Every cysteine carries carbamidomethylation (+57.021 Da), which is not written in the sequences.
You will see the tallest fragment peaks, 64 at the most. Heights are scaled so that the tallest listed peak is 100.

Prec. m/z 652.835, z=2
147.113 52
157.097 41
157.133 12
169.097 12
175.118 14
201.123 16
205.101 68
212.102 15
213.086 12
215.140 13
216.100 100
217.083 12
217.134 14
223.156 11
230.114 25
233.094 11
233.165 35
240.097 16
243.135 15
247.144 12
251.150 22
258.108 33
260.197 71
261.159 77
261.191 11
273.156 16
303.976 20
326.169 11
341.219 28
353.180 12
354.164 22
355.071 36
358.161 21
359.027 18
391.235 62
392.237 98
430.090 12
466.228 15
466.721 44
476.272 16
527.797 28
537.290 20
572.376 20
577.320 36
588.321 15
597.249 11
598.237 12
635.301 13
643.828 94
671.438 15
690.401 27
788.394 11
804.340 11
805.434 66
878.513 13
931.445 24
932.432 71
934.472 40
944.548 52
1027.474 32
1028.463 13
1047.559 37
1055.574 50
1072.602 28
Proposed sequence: QELEDLTTDIK
Est. probability: 99%
Next best: nothing close
PTMs: none; Molecular formula: C55H93N13O23; Intensity explained: 31%; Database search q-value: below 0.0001; Protein match: Syntaxin-1B (STX1B, P61267); Protein positions: 72-82; Species: Bos taurus; Neutral mass: 1303.655 Da; Residues whose order the peaks leave open: Q1-E2, T8-D9
Fragment assignments: 147.113 y1+, 230.114 a2+, 240.097 b2-H2O+, 258.108 b2+, 260.197 y2+, 353.180 b3-H2O+, 354.164 b3-NH3+, 358.161 internal LED, 476.272 y4+, 577.320 y5+, 597.249 b5-H2O+, 598.237 b5-NH3+, 643.828 precursor-H2O++, 690.401 y6+, 805.434 y7+, 934.472 y8+, 1047.559 y9+

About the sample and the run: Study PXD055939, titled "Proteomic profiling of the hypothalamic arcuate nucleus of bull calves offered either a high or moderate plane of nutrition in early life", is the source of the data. Sample origin: Bos taurus. The protease here was trypsin. Mass spectrometer: Q Exactive HF. Fragmentation method: HCD.